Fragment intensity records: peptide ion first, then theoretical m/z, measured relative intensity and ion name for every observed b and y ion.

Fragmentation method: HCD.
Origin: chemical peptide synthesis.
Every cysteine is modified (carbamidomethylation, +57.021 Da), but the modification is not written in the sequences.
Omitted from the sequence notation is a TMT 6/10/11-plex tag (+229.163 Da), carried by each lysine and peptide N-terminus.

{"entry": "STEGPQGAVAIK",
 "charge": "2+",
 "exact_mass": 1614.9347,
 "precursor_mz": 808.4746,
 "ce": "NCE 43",
 "Mz": [317.20,376.28,418.25,489.36,547.29,560.40,604.31,659.47,701.37,730.50,787.52,829.43,886.45,915.58,957.48,1056.55,1069.66,1127.59,1240.67],
 "y": [59,100,38,38,61,44,44,15,4,6,11,15,27,2,28,13,4,8,1],
 "assignment": ["b1","y1","b2","y2","b3","y3","b4","y4","b5","y5","y6","b6","b7","y7","b8","b9","y9","b10","b11"]}

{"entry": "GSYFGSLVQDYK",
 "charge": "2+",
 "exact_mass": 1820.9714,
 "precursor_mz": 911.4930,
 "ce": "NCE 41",
 "Mz": [287.19,374.22,376.28,537.29,539.34,654.37,684.36,741.38,782.42,828.41,881.49,941.49,994.58,1040.56,1081.61,1138.63,1168.62,1283.65,1285.70],
 "y": [12,26,100,25,45,8,14,17,10,33,6,16,2,6,2,4,3,6,2],
 "assignment": ["b1","b2","y1","b3","y2","y3","b4","b5","y4","b6","y5","b7","y6","b8","y7","y8","b9","b10","y9"]}

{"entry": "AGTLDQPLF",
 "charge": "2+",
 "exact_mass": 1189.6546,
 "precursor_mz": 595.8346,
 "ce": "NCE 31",
 "Mz": [166.09,279.17,358.23,376.22,459.28,572.36,687.39,815.45,1025.58],
 "y": [2,3,1,11,7,16,32,100,2],
 "assignment": ["y1","y2","b2","y3","b3","b4","b5","b6","b8"]}

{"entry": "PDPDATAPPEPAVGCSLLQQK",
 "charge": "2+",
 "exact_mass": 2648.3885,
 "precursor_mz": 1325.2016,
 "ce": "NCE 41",
 "Mz": [376.28,442.25,504.33,632.39,654.33,725.37,745.48,826.41,858.56,897.45,945.59,994.50,1105.62,1162.65,1220.60,1261.71,1429.80],
 "y": [17,100,14,12,34,11,8,16,2,15,3,1,1,5,2,1,3],
 "assignment": ["y1","b2","y2","y3","b4","b5","y4","b6","y5","b7","y6","b8","y7","y8","b10","y9","y11"]}

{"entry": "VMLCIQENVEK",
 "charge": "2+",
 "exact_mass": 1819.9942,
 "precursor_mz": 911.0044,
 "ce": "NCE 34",
 "Mz": [329.24,376.28,460.28,505.32,573.36,604.39,718.43,733.39,846.48,847.47,974.54,975.53,1088.61,1103.58,1217.62,1248.65,1316.69,1361.73,1445.73,1492.77],
 "y": [100,82,78,43,43,16,27,40,19,27,13,28,11,10,8,12,4,5,2,5],
 "assignment": ["b1","y1","b2","y2","b3","y3","y4","b4","b5","y5","b6","y6","y7","b7","b8","y8","b9","y9","b10","y10"]}

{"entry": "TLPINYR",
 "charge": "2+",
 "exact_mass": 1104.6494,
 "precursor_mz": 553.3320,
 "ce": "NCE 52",
 "Mz": [175.12,331.22,338.18,444.30,452.23,541.35,565.31,654.44,662.36,768.48,775.45],
 "y": [70,93,13,100,5,4,3,5,9,1,3],
 "assignment": ["y1","b1","y2","b2","y3","b3","y4","b4","y5","b5","y6"]}

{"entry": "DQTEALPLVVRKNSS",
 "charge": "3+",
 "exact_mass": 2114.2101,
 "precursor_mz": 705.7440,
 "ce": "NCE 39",
 "Mz": [106.05,193.08,345.20,410.75,460.28,473.26,509.81,566.36,574.30,614.88,664.38,671.42,703.35,706.94,726.42,771.46,774.38,820.48,821.99,886.02,887.47,919.55,1018.62,1097.60,1131.70,1196.67,1228.76,1295.74,1341.84,1412.88,1541.92],
 "y": [2,3,100,4,3,31,4,2,25,28,21,9,77,11,4,5,93,4,6,11,54,6,5,6,5,3,35,2,4,5,3],
 "assignment": ["y1","y2","b1","y5^2+","y6^2+","b2","y7^2+","y8^2+","b3","y9^2+","y4","y10^2+","b4","y11^2+","b11^2+","y12^2+","b5","y5","y13^2+","y14^2+","b6","y6","y7","b8","y8","b9","y9","b10","y10","y11","y12"]}

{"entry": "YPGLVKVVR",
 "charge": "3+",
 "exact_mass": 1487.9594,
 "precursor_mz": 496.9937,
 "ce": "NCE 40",
 "Mz": [175.12,274.19,365.76,373.26,393.23,415.29,471.84,490.29,500.35,547.31,548.87,558.86,608.40,657.93,660.39,730.51,759.46,829.58,999.69,1096.74],
 "y": [50,4,2,4,42,2,3,2,5,24,100,44,14,8,24,4,6,3,6,17],
 "assignment": ["y1","y2","y4^2+","y3","b1","y5^2+","y6^2+","b2","y7^2+","b3","y8^2+","b6^2+","b7^2+","b8^2+","b4","y4","b5","y5","y7","y8"]}

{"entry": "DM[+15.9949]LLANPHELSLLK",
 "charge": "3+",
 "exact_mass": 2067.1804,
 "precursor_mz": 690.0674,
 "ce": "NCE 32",
 "Mz": [345.20,376.28,489.36,492.23,534.83,569.30,583.36,602.44,605.32,633.82,689.48,718.40,733.88,789.44,790.42,802.56,846.96,903.48,931.60,1068.66,1165.71],
 "y": [5,45,58,3,13,42,39,34,13,100,76,16,21,21,13,82,5,76,61,13,8],
 "assignment": ["b1","y1","y2","b2","y7^2+","b8^2+","y8^2+","y3","b3","b9^2+","y4","b4","b11^2+","b5","b12^2+","y5","b13^2+","b6","y6","y7","y8"]}